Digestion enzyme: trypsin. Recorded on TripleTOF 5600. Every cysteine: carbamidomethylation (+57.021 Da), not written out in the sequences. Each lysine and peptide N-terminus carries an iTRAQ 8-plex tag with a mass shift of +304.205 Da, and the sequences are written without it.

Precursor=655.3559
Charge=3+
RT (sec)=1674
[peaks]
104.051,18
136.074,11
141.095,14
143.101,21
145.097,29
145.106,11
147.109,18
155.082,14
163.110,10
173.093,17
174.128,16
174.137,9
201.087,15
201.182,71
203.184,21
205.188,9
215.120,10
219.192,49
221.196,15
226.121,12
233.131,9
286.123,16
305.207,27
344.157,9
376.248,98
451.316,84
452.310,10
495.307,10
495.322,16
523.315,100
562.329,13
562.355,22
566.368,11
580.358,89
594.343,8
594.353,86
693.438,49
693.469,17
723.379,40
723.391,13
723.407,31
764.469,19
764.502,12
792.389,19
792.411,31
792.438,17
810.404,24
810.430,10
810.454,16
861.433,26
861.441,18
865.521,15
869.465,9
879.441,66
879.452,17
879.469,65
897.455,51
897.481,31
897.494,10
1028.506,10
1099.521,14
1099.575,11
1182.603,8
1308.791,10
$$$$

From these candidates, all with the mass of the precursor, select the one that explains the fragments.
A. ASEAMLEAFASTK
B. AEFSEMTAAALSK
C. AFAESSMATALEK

Answer: C (AFAESSMATALEK). Matched b and y ion counts: 2 for A, 2 for B and 13 for C.

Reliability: firm
Peak labels:
b2	523.315
b1	376.248
y2	580.358
b3	594.353
y1	451.316
b6	897.455
y3	693.438
b5-H2O	792.411
y2-H2O	562.355
y4	764.469
M immonium	104.051
b6-H2O	879.452
a2	495.322
int(AE)	201.087
y5	865.521
b8	1099.521
b4	723.391
b7	1028.506
b5	810.430
a6	869.465